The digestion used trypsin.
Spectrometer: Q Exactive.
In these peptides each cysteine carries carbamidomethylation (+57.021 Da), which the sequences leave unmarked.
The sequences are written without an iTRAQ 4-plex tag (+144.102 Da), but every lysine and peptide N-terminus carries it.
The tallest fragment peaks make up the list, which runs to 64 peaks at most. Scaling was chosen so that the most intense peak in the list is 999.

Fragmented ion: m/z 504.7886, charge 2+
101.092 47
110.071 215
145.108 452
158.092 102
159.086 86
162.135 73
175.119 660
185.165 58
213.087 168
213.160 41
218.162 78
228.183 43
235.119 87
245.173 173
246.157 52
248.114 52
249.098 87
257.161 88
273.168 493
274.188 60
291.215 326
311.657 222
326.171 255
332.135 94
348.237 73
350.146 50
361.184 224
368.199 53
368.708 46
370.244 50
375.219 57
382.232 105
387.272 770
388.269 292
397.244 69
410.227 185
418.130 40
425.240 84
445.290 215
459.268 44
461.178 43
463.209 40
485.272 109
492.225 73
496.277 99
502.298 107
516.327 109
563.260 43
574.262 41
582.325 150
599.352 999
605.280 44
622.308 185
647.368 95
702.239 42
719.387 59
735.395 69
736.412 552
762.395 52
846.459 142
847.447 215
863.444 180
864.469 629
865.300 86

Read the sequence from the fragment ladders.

Neutral precursor mass: 1007.563 Da, from m/z 504.7886 at charge 2+.

With water plus a proton (19.018) as the starting point, the y ladder from the C-terminus reads:
y1 175.119: +156.101 = R
y2 274.188: +99.069 = V
y3 387.272: +113.084 = L/I
y4 502.298: +115.026 = D
y5 599.352: +97.054 = P
y6 736.412: +137.060 = H
Between the last y ion and the whole peptide (MH+): 272.16 = Q with the terminal +144.10

b-ion series, N-terminus onward, starting at 1.007 (a proton):
b1 273.168: +272.161 = Q with the terminal +144.10
b2 410.227: +137.059 = H
b4 622.308: +212.081 = possibly D + P (order not shown)
b5 735.395: +113.087 = L/I
Difference between MH+ less water and the last b ion: 255.16 = possibly R + V (order not shown)

For the matched peptide, QHPDLVR, the calculated mass is 1007.563 Da. The masses do not tell L from I, so that choice is not read from the ladders.

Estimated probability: 99%
Peaks accounted for: 110.071: immonium H; 145.108: whole tag; 158.092: y1-NH3; 175.119: y1; 185.165: internal LV-CO; 213.087: internal PD; 213.160: internal LV; 235.119: internal HP; 245.173: a1; 257.161: y2-NH3; 273.168: b1; 274.188: y2; 311.657: b4²⁺; 326.171: internal PDL; 350.146: internal HPD; 368.199: b5²⁺; 368.708: y6²⁺; 370.244: y3-NH3; 382.232: a2; 387.272: y3; 410.227: b2; 425.240: internal PDLV; 485.272: y4-NH3; 496.277: prec-NH3²⁺; 502.298: y4; 582.325: y5-NH3; 599.352: y5; 605.280: b4-NH3; 622.308: b4; 719.387: y6-NH3; 735.395: b5; 736.412: y6